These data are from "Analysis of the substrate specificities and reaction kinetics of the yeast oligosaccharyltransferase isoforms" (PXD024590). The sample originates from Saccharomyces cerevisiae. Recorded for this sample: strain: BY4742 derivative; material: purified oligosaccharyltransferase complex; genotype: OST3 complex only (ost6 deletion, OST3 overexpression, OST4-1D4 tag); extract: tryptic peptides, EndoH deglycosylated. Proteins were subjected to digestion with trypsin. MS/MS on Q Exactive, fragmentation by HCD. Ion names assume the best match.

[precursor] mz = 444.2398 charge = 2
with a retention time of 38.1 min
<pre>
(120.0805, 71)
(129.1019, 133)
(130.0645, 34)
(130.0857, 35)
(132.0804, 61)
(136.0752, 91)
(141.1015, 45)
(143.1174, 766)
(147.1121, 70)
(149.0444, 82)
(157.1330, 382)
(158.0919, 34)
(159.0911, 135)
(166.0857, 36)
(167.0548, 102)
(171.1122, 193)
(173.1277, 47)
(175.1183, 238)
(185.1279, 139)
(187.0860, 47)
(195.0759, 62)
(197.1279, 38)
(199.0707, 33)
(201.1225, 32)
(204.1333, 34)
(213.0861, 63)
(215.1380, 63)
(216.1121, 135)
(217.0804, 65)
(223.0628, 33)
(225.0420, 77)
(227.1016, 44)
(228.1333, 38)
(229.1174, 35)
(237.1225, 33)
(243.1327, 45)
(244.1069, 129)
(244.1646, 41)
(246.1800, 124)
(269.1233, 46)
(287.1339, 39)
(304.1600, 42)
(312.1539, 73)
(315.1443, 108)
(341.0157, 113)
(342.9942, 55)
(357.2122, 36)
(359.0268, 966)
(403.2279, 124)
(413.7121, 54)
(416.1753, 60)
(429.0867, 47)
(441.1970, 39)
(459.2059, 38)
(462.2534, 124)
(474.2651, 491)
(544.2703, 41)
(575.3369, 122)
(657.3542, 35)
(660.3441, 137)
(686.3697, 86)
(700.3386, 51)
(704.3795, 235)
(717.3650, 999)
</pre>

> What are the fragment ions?
y1 +R = 175.1183; y2 +E = 304.1600; y3 +V = 403.2279; y4 +A = 474.2651; y5 +W = 660.3441; y6 +G = 717.3650; b2 +AV = 171.1122; b3 +G = 228.1333; y1-NH3 = 158.0919; y2-NH3 = 287.1339; y6-NH3 = 700.3386; a2 = 143.1174; VE-CO internal = 201.1225; GW-CO internal = 216.1121; VE internal = 229.1174; GW internal = 244.1069; GWA internal = 315.1443; imm. W = 159.0911

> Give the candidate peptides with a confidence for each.
AVGWAVER [99%]

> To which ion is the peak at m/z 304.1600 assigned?
You are looking at y2 at m/z 304.1600, which corresponds to the last 2 residues (ER), charge 1+.

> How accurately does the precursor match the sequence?
The calculated value is m/z 444.2403, and the resulting error is -1.2 ppm.

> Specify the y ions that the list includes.
y1, y2, y3, y4, y5 and y6.

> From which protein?
Endoplasmic reticulum transmembrane helix translocase (SPF1, P39986), residues 555 to 562.